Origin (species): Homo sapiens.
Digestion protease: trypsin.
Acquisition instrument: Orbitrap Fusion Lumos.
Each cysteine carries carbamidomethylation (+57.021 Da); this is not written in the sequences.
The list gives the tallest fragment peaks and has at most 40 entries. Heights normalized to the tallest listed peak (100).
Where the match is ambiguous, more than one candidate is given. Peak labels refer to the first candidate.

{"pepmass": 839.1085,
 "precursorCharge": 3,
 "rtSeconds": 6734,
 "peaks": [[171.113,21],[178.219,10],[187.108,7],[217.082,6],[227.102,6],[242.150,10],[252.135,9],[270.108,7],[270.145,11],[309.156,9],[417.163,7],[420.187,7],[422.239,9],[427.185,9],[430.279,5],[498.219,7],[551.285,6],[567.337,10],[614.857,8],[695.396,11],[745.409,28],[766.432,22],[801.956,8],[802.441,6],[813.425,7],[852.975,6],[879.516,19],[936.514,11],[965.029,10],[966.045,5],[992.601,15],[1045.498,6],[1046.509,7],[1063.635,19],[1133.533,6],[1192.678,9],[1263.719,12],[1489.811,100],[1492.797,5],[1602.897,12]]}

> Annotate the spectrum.
171.11 [b2]; 217.08 [internal SE]; 227.10 [internal PE]; 242.15 [b3]; 252.14 [internal PAT-H2O]; 270.15 [internal PAT]; 417.16 [internal ASEE]; 427.19 [internal PEAE]; 430.28 [y4]; 498.22 [internal PEAEA]; 567.34 [y5]; 695.40 [y6]; 745.41 [y14++]; 766.43 [y7]; 801.96 [y15++]; 879.52 [y8]; 936.51 [y18++]; 965.03 [y19++]; 992.60 [y9]; 1063.64 [y10]; 1192.68 [y11]; 1263.72 [y12]; 1489.81 [y14]; 1602.90 [y15]

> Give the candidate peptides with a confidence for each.
AVASEEGPATLPEAEALLAQHAALR
Certainty: 99%
Next best: none

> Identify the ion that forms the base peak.
m/z 1489.811 is identified as y14, representing the last 14 residues (PEAEALLAQHAALR), charge 1+.

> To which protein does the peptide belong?
Spectrin beta chain, non-erythrocytic 2 (SPTBN2, O15020), residues 1087 to 1111.

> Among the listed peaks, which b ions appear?
b2 and b3.